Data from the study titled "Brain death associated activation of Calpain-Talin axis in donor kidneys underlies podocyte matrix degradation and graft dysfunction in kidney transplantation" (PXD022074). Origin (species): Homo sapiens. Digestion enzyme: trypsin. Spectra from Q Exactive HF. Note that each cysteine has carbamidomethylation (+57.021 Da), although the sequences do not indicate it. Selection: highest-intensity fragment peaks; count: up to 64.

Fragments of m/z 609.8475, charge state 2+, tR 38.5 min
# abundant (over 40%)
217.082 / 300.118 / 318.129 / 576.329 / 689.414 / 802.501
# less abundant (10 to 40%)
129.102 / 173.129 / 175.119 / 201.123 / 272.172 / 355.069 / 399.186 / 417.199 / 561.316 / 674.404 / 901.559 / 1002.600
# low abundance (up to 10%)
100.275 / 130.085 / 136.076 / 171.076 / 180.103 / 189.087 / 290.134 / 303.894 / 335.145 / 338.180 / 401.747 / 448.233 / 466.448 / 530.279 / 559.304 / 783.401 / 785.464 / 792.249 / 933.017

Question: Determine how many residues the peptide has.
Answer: 10 residues in total.

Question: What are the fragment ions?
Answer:
576.329: y4
689.414: y5
802.501: y6
401.747: y6^2+
901.559: y7
1002.600: y8
217.082: b2
318.129: b3
417.199: b4
530.279: b5
129.102: y1-18
130.085: y1-17
559.304: y4-17
785.464: y6-17
300.118: b3-18
399.186: b4-18
189.087: a2
290.134: a3
173.129: internal TV-28
201.123: internal TV

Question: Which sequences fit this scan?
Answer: TDTVLILCRK [0.99]

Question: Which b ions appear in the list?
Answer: b2, b3, b4 and b5.

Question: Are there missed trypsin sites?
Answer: 1, located after R9.

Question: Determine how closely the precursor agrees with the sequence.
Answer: Calculation gives m/z 609.8474, hence an error of +0.2 ppm.